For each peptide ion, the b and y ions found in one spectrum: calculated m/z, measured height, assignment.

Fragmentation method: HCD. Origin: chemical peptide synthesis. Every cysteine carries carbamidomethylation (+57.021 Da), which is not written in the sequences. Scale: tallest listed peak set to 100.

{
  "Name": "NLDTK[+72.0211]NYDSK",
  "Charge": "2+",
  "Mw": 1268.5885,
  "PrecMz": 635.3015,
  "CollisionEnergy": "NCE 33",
  "x": [147.113,228.134,234.145,343.161,349.172,444.209,512.235,626.278,826.394,927.442,1042.469],
  "intensity": [100,40,43,17,21,26,18,20,25,48,78],
  "ion": ["y1","b2","y2","b3","y3","b4","y4","y5","y6","y7","y8"]
}

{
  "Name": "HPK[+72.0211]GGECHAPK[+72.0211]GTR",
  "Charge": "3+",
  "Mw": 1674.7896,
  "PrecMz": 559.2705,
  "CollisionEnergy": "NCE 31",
  "x": [175.119,235.119,267.156,276.167,315.682,333.188,339.664,351.201,419.730,435.235,488.209,499.745,533.304,549.278,621.288,630.357,678.321,701.394,838.351,838.453,998.484,1241.569],
  "intensity": [13,20,2,1,16,4,3,9,10,2,2,1,4,2,1,100,9,28,1,4,6,1],
  "ion": ["y1","b2","y4 2+","y2","y5 2+","y3","b6 2+","y6 2+","y7 2+","b3","b8 2+","y8 2+","y4","b5","y11 2+","y5","b6","y6","b7","y7","y8","y11"]
}

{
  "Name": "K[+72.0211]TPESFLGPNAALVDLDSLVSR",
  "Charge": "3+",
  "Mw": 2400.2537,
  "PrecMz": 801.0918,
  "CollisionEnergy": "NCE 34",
  "x": [175.119,262.151,302.171,361.219,474.303,528.266,561.336,607.806,676.362,762.367,789.446,875.451,904.473,932.472,1003.542,1116.626,1187.663,1214.605,1258.700,1285.642,1372.743,1526.817],
  "intensity": [24,11,39,12,6,4,43,31,34,8,40,20,100,14,86,65,33,4,8,10,4,7],
  "ion": ["y1","y2","b2","y3","y4","b4","y5","b11 2+","y6","b6","y7","b7","y8","b8","y9","y10","y11","b11","y12","b12","y13","y15"]
}

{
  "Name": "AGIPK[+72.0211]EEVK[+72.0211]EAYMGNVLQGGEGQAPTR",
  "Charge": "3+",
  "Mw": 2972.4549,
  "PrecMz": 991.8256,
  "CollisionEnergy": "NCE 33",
  "x": [175.119,242.150,276.167,339.203,373.219,444.257,539.319,548.798,572.315,613.319,629.337,648.838,668.361,730.369,758.379,797.404,815.401,872.422,896.472,1000.481,1096.589,1113.565,1212.633,1225.631,1296.668,1326.676,1366.663,1383.698,1459.731,1514.738],
  "intensity": [16,12,1,2,34,27,7,3,4,6,29,5,5,2,9,7,20,100,15,62,8,76,9,10,19,4,5,16,6,6],
  "ion": ["y1","b3","y2","b4","y3","y4","b5","b9 2+","y5","b10 2+","y6","b11 2+","b6","b12 2+","y7","b7","y8","y9","b8","y10","b9","y11","y12","b10","b11","y13","y24 2+","y14","b12","y15"]
}

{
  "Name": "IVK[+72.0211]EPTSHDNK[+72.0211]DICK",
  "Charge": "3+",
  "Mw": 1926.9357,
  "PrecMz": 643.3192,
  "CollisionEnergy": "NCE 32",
  "x": [147.113,213.160,307.143,370.713,413.276,414.229,482.724,540.272,542.318,597.293,693.820,754.865,858.399,907.933,964.510,1508.723],
  "intensity": [43,100,1,1,64,1,1,3,13,5,2,7,1,2,2,1],
  "ion": ["y1","b2","y2","b6 2+","b3","b7 2+","y7 2+","b9 2+","b4","b10 2+","y11 2+","b12 2+","y13 2+","y14 2+","b8","b12"]
}

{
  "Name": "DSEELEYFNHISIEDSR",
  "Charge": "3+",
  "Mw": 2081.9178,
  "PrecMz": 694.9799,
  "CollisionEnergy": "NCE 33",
  "x": [175.119,203.066,262.151,332.109,377.178,461.151,478.743,609.299,690.831,706.337,755.352,811.894,819.421,876.415,956.480,1070.522,1217.591],
  "intensity": [31,21,100,18,8,9,11,19,19,84,23,23,50,44,23,17,14],
  "ion": ["y1","b2","y2","b3","y3","b4","y8 2+","y10 2+","y11 2+","y6","y12 2+","y13 2+","y7","y14 2+","y8","y9","y10"]
}

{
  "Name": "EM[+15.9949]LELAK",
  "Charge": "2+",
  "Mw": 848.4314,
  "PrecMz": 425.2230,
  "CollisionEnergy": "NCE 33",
  "x": [147.113,218.150,277.085,331.234,390.169,460.277,519.212,573.361,720.396],
  "intensity": [100,69,8,51,5,44,2,76,4],
  "ion": ["y1","y2","b2","y3","b3","y4","b4","y5","y6"]
}

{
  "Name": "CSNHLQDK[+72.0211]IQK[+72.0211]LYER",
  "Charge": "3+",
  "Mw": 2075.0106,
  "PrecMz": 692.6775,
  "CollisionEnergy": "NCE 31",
  "x": [175.119,304.162,390.716,454.745,467.225,511.287,580.309,648.804,668.859,748.862,780.425,789.430,908.484,1021.568,1055.458,1168.542,1221.684,1296.600,1336.711],
  "intensity": [100,19,6,2,52,7,58,2,1,2,59,1,98,33,2,1,2,1,1],
  "ion": ["y1","y2","y5 2+","y6 2+","y3","y7 2+","y4","b10 2+","y9 2+","b11 2+","y5","y11 2+","y6","y7","b8","b9","y8","b10","y9"]
}

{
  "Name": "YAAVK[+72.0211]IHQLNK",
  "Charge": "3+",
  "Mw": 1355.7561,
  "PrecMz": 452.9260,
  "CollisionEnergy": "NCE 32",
  "x": [147.113,235.108,261.156,374.240,405.213,428.240,476.782,502.298,526.317,548.811,561.835,597.354,605.329,605.833,639.357,718.413,752.441,952.557,1051.626,1122.663],
  "intensity": [85,100,25,16,1,7,59,26,65,10,75,54,7,5,66,1,53,51,1,1],
  "ion": ["y1","b2","y2","y3","b4","b7 2+","y7 2+","y4","y8 2+","b9 2+","y9 2+","y10 2+","b5","b10 2+","y5","b6","y6","y7","y8","y9"]
}